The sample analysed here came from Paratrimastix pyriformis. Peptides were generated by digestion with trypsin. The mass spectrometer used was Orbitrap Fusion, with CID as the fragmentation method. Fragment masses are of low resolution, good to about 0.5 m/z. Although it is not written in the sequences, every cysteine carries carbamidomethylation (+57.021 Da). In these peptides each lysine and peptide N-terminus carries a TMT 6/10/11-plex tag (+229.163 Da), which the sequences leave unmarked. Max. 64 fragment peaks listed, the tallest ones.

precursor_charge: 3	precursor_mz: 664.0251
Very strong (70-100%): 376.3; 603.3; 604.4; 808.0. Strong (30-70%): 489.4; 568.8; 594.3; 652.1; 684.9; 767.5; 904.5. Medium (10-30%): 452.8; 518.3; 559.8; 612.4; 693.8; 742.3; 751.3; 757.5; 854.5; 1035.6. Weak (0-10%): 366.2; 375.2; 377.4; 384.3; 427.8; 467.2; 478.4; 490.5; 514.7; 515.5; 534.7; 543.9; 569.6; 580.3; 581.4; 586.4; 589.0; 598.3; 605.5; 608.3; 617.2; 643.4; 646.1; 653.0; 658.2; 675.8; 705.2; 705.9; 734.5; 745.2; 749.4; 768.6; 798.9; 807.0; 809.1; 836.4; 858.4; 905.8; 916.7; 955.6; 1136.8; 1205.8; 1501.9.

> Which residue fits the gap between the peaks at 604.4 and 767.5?
Gap of 163.1 observed, consistent with residue mass 163.1 for tyrosine (Y).

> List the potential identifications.
AELDVFMTSYDLK, probability 99%

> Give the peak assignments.
y1 at 376.3, y2 at 489.4, y3 at 604.4, y4 at 767.5, y4 2+ at 384.3, y5 at 854.5, y5 2+ at 427.8, y6 at 955.6, y6 2+ at 478.4, y7 2+ at 543.9, b5 at 757.5, b6 at 904.5, b6 2+ at 452.8, b7 at 1035.6, b7 2+ at 518.3, b8 at 1136.8, b8 2+ at 568.8, b9 2+ at 612.4, b10 2+ at 693.8, b11 at 1501.9, b11 2+ at 751.3, b12 2+ at 808.0, y3-H2O at 586.4, y4-H2O at 749.4, y8-H2O 2+ at 608.3, b8-H2O 2+ at 559.8, b9-H2O 2+ at 603.3, b10-H2O 2+ at 684.9, b11-H2O 2+ at 742.3, b12-H2O 2+ at 798.9, y1 M+1 at 377.4, y2 M+1 at 490.5, y3 M+1 at 605.5, y4 M+1 at 768.6